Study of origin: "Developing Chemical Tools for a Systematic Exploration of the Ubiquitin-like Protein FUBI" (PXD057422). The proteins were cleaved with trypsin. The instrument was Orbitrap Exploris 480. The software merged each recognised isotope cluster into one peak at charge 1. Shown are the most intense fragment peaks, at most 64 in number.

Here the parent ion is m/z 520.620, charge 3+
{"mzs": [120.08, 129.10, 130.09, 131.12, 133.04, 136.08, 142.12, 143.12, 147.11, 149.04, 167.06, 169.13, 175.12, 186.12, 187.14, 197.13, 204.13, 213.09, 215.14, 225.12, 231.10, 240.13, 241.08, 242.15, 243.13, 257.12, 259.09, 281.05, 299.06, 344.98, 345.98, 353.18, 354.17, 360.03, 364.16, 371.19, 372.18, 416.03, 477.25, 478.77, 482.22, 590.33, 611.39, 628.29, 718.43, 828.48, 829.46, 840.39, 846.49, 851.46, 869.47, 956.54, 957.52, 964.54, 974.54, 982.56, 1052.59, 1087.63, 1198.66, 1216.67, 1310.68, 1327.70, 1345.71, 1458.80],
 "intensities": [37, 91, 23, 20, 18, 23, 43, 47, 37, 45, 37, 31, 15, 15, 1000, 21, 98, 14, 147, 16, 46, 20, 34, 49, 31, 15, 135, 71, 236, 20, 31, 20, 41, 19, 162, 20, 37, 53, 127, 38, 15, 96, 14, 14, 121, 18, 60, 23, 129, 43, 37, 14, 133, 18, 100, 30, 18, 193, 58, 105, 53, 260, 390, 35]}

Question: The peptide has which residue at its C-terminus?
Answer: Lysine [K].

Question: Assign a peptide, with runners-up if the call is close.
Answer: TIEELQQKILC(cam)GK
Estimated probability: 99%

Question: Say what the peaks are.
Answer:
187.14,a(2)
1345.71,y(11)
1327.70,y(11)-H2O
1087.63,y(9)
364.16,y(3)
215.14,b(2)
259.09,internal-EE
957.52,y(8)-NH3
846.49,y(7)
477.25,y(4)
718.43,y(6)
1216.67,y(10)
974.54,y(8)
204.13,y(2)
590.33,y(5)
129.10,y(1)-H2O
829.46,y(7)-NH3
1198.66,y(10)-H2O
242.15,internal-LQ
231.10,internal-EE-CO
354.17,internal-IEE-H2O
147.11,y(1)
372.18,internal-IEE
1458.80,y(12)
241.08,internal-EE-H2O
243.13,internal-IE
130.09,y(1)-NH3
197.13,b(2)-H2O
371.19,internal-ELQ
353.18,internal-ELQ-H2O
133.04,immonium C(cam)
225.12,internal-IE-H2O
186.12,y(2)-H2O
257.12,internal-QQ

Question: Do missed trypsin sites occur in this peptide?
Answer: 1; cleavage was missed after K8.